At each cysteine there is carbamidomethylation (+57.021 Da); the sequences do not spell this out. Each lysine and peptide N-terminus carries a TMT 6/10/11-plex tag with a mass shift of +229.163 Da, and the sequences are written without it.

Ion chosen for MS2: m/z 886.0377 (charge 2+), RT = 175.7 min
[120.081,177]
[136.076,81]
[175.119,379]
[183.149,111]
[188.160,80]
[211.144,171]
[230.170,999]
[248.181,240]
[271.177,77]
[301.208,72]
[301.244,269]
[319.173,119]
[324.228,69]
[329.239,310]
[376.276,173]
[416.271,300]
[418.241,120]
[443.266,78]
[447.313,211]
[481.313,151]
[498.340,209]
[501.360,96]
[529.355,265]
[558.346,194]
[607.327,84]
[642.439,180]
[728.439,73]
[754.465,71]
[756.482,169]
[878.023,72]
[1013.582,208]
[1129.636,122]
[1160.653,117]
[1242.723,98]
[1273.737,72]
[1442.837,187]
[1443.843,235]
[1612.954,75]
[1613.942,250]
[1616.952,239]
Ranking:
1) VSLLNEQFLPLIR [99%]
Modifications: only the fixed ones; Molecular formula: C80[13C]4H140N19[15N]O21; Theoretical neutral mass: 1770.0606 Da; Precursor error: +0.1 ppm; Matched intensity: 69%; Backbone bonds with an ion: 9 of 12; Protein's organism: Homo sapiens; Observed mass: 1770.061 Da; Residues the ladder does not order: E6-Q7, P10-I12
Peak assignments: 230.170 -> tag ion, 175.119 -> y(1), 329.239 -> b(1), 416.271 -> b(2), 301.244 -> a(1), 529.355 -> b(3), 1443.843 -> y(12) isotope, 498.340 -> y(4), 1013.582 -> b(7), 1442.837 -> y(12), 642.439 -> b(4), 120.081 -> Imm-F, 211.144 -> internal LP, 756.482 -> b(5), 481.313 -> y(4)-NH3, 1129.636 -> y(9), 1160.653 -> b(8), 183.149 -> internal LP-CO, 1242.723 -> y(10), 501.360 -> a(3), 271.177 -> y(2)-NH3, 1273.737 -> b(9), 324.228 -> internal LPL

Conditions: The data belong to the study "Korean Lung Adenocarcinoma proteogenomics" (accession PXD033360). Taxon: Homo sapiens. Digestion: trypsin. Acquisition: HCD on Q Exactive.